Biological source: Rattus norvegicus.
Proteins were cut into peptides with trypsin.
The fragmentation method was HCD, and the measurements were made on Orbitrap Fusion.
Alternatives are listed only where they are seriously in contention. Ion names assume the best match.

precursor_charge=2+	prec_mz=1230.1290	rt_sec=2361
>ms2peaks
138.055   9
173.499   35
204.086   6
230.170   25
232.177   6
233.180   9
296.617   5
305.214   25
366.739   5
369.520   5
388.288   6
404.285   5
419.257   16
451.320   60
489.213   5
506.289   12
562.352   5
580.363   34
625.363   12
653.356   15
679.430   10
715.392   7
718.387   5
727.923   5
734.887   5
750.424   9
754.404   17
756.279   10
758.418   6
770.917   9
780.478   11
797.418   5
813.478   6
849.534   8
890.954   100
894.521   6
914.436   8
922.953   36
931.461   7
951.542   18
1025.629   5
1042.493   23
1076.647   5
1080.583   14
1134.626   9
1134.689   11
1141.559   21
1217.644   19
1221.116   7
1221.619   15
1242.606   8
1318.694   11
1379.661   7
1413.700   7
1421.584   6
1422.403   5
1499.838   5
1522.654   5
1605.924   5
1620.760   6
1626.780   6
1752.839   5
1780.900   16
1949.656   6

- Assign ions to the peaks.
  451.32: y1 | 580.36: y2 | 305.21: cleaved tag | 1042.49: b6 | 1141.56: b7 | 1217.64: y8 | 951.54: y6 | 754.40: b4 | 419.26: b1 | 653.36: b3 | 1221.62: precursor-NH3^2+ | 1080.58: y7 | 625.36: a3 | 506.29: b2 | 780.48: y4 | 1318.69: y9 | 679.43: y3 | 1242.61: b8 | 914.44: b5 | 1221.12: precursor-H2O^2+ | 1379.66: b9 | 894.52: y5 | 562.35: y2-H2O | 489.21: internal TC(cam)QV

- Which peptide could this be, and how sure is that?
  #1 (tmtpro)-NSFTC(cam)QVTHEGNTVEK(tmtpro) (99%)

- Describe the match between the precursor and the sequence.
  Calculated m/z: 1230.1277; error: +1.1 ppm.